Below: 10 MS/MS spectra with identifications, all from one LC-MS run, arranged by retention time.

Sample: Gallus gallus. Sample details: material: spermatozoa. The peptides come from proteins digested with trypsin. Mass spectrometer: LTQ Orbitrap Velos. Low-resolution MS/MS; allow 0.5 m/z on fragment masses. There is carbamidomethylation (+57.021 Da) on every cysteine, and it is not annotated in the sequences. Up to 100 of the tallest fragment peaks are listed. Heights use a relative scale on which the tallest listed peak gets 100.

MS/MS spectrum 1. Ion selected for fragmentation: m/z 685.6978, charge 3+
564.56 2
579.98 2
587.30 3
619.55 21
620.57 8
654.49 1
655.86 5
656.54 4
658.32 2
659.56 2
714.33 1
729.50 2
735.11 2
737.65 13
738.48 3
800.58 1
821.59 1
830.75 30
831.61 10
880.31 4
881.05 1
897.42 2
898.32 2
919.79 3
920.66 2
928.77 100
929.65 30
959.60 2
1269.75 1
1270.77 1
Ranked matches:
1. AKPVWYAGREPAAAPATGNK - high, 99%
Fragment annotation: {"y18++": 928.77, "y16++": 830.75, "b11-H2O++ or y18+++": 619.55, "y15++": 737.65, "y14++": 655.86, "y6+": 587.30, "y8+": 729.50, "y10+": 897.42}

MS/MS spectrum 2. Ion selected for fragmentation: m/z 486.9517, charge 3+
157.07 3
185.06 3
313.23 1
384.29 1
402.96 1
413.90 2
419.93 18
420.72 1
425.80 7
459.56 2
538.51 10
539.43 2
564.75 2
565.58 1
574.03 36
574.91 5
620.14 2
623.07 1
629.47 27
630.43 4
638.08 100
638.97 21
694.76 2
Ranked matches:
1. ALQASALKAWSGKK - high, 99%
Fragment annotation: {"y12++": 638.08, "y11++": 574.03, "y10++": 538.51, "y12+++": 425.80, "b2+": 185.06, "y8++": 459.56}

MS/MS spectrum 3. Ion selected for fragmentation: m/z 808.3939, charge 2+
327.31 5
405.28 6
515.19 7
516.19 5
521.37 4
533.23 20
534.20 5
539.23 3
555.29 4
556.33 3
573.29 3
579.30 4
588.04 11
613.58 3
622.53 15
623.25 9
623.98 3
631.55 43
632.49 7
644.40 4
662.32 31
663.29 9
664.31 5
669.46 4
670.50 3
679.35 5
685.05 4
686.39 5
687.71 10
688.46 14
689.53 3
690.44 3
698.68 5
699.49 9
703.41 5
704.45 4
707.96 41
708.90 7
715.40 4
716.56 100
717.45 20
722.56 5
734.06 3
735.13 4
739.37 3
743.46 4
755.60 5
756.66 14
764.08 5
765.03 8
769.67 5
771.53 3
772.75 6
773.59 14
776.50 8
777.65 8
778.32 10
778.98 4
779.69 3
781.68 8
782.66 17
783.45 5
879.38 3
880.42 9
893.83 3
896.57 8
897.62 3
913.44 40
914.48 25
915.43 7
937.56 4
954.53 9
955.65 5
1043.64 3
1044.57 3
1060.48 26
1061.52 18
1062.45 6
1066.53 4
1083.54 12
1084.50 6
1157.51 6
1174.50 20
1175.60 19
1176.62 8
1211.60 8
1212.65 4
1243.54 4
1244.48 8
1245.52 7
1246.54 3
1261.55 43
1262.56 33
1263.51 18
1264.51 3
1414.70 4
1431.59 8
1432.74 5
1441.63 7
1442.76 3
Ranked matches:
1. AIGISNFNHEQTER - high, 99%
Fragment annotation: {"y12++": 716.56, "y10++": 631.55, "y10+": 1261.55, "y7+": 913.44, "y10+ isotope": 1262.56, "y5+": 662.32, "y8+": 1060.48, "y7+ isotope": 914.48, "y4+": 533.23, "y9+": 1174.50, "y8+ isotope": 1061.52, "y10-H2O++": 622.53, "b10+": 1083.54, "y9++": 588.04, "y11++": 687.71, "y5+ isotope": 663.29, "b9+": 954.53, "y10-NH3+": 1244.48, "y12+": 1431.59, "b11+": 1211.60, "b13+": 1441.63, "y10-NH3+ isotope": 1245.52, "b10+ isotope": 1084.50, "y9-NH3+": 1157.51, "y3+": 405.28, "y4+ isotope": 534.20, "b9+ isotope": 955.65, "y12+ isotope": 1432.74, "a4+": 327.31, "b7+": 703.41, "b7-NH3+": 686.39, "b10-NH3+": 1066.53, "y10-H2O+": 1243.54, "y12-NH3+": 1414.70, "b11+ isotope": 1212.65, "y5-H2O+": 644.40, "b13+ isotope": 1442.76, "b6+": 556.33, "b6-NH3+": 539.23}

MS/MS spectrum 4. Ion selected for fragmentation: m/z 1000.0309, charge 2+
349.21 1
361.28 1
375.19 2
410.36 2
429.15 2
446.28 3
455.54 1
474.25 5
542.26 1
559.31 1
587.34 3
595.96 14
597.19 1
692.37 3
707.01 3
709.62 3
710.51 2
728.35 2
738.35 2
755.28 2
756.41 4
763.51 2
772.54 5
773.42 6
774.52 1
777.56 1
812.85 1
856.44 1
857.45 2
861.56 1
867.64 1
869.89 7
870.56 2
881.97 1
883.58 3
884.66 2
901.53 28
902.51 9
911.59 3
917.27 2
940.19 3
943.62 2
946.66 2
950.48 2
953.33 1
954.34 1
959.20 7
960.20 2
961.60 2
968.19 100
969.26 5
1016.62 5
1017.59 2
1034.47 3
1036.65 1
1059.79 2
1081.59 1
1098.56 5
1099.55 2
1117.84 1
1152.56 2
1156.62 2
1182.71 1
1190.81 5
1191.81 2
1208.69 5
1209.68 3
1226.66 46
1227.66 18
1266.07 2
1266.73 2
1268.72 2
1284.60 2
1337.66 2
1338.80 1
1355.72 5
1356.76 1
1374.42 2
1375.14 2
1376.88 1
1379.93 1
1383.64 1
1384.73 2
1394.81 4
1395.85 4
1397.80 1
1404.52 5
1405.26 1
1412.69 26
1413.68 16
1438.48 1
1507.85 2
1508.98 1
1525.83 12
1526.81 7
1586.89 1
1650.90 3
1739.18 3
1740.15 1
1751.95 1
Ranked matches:
1. IM[Oxidation]NVIGEPIDERGPITTK - high, 99%
Fragment annotation: {"y11+": 1226.66, "y8+": 901.53, "y13+": 1412.69, "y13+ isotope": 1413.68, "y14+": 1525.83, "y8+ isotope": 902.51, "y16++": 869.89, "y14+ isotope": 1526.81, "b7+": 773.42, "b10+": 1098.56, "y7+": 772.54, "y9+": 1016.62, "b4+": 474.25, "y11-H2O+": 1208.69, "b7-NH3+": 756.41, "y13-NH3+": 1395.85, "y13-H2O+": 1394.81, "b12++": 692.37, "y8-H2O+": 883.58, "b15+": 1650.90, "b5+": 587.34, "a4+": 446.28, "y13++": 707.01, "y14++": 763.51, "y12-H2O+": 1337.66, "b10+ isotope": 1099.55, "y8-H2O+ isotope": 884.66, "y9+ isotope": 1017.59, "b7+ isotope": 774.52}

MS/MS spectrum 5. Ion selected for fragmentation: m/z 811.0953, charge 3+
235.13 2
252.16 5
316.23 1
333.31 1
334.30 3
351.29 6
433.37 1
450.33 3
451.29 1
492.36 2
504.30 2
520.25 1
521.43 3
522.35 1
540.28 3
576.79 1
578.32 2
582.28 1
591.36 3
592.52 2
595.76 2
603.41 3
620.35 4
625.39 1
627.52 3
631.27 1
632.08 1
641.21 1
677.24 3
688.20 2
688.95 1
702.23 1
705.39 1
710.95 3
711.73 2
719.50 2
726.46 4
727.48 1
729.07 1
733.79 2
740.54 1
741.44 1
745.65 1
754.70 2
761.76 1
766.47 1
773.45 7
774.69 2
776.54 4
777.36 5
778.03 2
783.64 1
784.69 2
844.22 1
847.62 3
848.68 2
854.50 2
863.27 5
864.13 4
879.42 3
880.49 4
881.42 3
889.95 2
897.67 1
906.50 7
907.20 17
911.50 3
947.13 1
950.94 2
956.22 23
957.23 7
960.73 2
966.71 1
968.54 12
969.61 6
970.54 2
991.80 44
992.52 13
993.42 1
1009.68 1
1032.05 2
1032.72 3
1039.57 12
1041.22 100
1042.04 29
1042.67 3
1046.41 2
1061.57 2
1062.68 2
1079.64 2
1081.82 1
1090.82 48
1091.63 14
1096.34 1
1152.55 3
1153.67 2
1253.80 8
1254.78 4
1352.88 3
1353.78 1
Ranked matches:
1. NHVVAVSDSGLVTIAGGKWTTYR - high, 99%
Fragment annotation: {"y20++": 1041.22, "y21++": 1090.82, "y19++": 991.80, "y18++": 956.22, "y9+": 1039.57, "y8+": 968.54, "y11+": 1253.80, "y17++": 906.50, "b3+": 351.29, "y8+ isotope": 969.61, "b2+": 252.16, "b6+": 620.35, "y11+ isotope": 1254.78, "y5+": 726.46, "y11++": 627.52, "b5+": 521.43, "y10+": 1152.55, "b6-NH3+": 603.41, "y7+": 911.50, "b4+": 450.33, "y12+": 1352.88, "b2-NH3+": 235.13, "y10+ isotope": 1153.67, "b5+ isotope": 522.35, "y12+ isotope": 1353.78, "y5+ isotope": 727.48}

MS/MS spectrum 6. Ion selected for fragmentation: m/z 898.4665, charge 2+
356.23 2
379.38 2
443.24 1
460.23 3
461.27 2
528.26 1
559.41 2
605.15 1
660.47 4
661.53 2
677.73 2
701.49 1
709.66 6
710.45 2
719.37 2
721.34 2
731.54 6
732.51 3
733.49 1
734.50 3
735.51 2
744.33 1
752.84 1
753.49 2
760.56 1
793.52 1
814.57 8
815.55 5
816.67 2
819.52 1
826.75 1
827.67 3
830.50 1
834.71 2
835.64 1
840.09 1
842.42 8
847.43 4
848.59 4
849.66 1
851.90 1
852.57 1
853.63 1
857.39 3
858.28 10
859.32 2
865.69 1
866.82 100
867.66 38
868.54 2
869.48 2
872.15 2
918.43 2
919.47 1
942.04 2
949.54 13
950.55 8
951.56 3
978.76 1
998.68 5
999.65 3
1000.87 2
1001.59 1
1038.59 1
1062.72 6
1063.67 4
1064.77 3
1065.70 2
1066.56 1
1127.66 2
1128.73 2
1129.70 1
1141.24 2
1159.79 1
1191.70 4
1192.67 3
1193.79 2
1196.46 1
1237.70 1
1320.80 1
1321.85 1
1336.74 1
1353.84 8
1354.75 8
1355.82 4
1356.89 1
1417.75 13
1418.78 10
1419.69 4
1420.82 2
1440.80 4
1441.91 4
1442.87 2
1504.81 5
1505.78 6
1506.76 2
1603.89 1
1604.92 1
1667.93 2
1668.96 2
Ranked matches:
1. KYSPEEIAM[Oxidation]ATVTALR - high, 99%
Fragment annotation: {"y13+": 1417.75, "y9+": 949.54, "y13+ isotope": 1418.78, "y9+ isotope": 950.55, "y7+": 731.54, "y13++": 709.66, "y10+": 1062.72, "y14+ isotope": 1505.78, "y14+": 1504.81, "b7+": 847.43, "y11+": 1191.70, "y10+ isotope": 1063.67, "y6+": 660.47, "y4+": 460.23, "y7+ isotope": 732.51, "b6+": 734.50, "y11+ isotope": 1192.67, "y6+ isotope": 661.53, "y15+": 1667.93, "y15++": 834.71, "y15+ isotope": 1668.96}

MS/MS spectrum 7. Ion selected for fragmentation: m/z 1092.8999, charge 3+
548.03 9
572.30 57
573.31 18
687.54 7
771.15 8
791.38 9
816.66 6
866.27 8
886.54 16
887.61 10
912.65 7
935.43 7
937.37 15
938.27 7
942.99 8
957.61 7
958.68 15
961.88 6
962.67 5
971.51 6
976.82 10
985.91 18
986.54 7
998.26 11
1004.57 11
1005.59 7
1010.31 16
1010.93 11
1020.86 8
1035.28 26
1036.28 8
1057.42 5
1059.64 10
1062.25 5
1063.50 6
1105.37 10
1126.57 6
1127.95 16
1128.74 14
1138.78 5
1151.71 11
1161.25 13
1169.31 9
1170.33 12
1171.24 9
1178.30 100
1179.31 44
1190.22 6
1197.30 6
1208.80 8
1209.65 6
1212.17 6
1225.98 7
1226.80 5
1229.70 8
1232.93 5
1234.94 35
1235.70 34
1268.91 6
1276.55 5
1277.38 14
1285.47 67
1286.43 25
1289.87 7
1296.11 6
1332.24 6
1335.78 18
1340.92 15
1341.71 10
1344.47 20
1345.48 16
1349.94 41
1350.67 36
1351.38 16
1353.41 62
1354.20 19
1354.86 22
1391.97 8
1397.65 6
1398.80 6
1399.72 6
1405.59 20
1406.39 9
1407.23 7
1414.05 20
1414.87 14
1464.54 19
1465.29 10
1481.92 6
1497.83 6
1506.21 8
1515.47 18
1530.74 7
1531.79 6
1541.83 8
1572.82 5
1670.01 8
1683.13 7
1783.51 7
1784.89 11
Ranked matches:
1. TFTTQETITNAVTAKEWFLHAAKDPSAVAK - high, 99%
Fragment annotation: {"y22++": 1178.30, "y24++": 1285.47, "b24++": 1353.41, "y6+": 572.30, "y25++": 1349.94, "y23++": 1234.94, "y19++": 1035.28, "y13+": 1354.86, "b24-H2O++": 1344.47, "y26++": 1414.05, "y27++": 1464.54, "y6+ isotope": 573.31, "y18++": 985.91, "y21++": 1127.95, "y9+": 886.54, "y28+++": 1010.31, "y25-H2O++": 1340.92, "b20-H2O++": 1151.71, "y9+ isotope": 887.61, "y27+++ or y18-H2O++": 976.82, "y29+++": 1059.64, "b7-H2O+": 791.38, "y11++": 548.03, "y22-H2O++": 1169.31, "b11+": 1208.80, "b28+++": 1020.86, "y15+": 1670.01, "y14++": 771.15, "y10+": 957.61, "y7+": 687.54, "b11+ isotope": 1209.65}

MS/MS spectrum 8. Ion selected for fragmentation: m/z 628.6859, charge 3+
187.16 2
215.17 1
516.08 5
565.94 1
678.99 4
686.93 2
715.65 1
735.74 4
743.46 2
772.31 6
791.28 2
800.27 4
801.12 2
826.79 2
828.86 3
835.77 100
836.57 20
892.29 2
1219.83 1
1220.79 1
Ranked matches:
1. TLAELHPETTLFIIASK - fairly high, 90%
Fragment annotation: {"y15++": 835.77, "y13++": 735.74, "y14++": 800.27, "y12++": 678.99}

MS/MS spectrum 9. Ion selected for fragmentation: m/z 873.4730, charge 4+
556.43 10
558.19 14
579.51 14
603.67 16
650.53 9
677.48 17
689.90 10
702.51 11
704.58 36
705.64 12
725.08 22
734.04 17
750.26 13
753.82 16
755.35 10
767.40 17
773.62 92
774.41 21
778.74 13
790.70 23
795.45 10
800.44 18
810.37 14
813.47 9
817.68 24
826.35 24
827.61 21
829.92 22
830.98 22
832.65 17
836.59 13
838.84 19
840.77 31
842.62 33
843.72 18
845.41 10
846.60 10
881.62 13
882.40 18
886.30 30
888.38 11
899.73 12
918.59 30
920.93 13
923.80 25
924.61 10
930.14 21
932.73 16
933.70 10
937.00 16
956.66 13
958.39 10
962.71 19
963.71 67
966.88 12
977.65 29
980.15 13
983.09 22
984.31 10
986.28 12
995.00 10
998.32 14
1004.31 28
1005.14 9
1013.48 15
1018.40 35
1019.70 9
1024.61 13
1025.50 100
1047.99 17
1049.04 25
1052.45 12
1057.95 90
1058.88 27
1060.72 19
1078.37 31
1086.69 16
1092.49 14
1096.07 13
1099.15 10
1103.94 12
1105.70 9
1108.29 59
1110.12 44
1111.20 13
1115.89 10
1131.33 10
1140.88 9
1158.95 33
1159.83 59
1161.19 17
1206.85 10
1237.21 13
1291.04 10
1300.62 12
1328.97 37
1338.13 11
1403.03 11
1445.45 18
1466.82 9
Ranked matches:
1. TLAELHPETTLFIIASKTFTTQETITNAVTAK - high, 99%
Fragment annotation: {"b28+++": 1025.50, "b19++": 1057.95, "b26+++": 963.71, "b20++": 1108.29, "b24-H2O++": 1328.97, "y7+": 704.58, "b21++": 1158.95, "y9+": 918.59, "y8+": 817.68, "b15++": 826.35, "b14++": 790.70, "y19++": 1013.48, "y18++": 956.66, "y7+ isotope": 705.64, "b24++": 1338.13, "b11+": 1206.85, "b13+": 1466.82}

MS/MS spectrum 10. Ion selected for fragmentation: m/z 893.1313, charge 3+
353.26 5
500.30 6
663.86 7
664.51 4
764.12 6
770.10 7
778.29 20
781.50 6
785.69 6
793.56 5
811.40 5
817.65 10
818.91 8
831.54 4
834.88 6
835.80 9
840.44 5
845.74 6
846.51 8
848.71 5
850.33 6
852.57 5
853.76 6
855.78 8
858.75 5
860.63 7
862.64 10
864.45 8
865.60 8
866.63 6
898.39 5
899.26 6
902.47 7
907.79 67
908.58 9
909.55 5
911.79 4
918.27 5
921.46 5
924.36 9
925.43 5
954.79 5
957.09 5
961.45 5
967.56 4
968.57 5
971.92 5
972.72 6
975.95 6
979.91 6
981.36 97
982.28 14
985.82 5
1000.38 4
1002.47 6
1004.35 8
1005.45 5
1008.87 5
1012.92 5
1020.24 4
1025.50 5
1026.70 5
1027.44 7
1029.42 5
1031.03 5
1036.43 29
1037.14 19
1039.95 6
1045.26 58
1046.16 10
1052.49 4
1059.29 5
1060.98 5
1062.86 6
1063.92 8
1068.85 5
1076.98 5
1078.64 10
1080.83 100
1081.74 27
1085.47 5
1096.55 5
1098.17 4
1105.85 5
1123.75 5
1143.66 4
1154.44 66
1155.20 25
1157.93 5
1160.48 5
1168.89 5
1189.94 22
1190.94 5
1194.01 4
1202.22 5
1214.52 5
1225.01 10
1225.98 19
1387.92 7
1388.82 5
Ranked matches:
1. EVAAFAQFGSDLDAATQQLLNRGVR - high, 99%
Fragment annotation: {"y20++": 1080.83, "y18++": 981.36, "y17++": 907.79, "y21++": 1154.44, "y19++": 1045.26, "y19-H2O++ or y19-NH3++": 1036.43, "y22++": 1189.94, "y14++": 778.29, "y23++": 1225.01, "y15++": 835.80, "b8+": 864.45, "b8-H2O+": 846.51, "b5-H2O+": 500.30, "b9+": 921.46}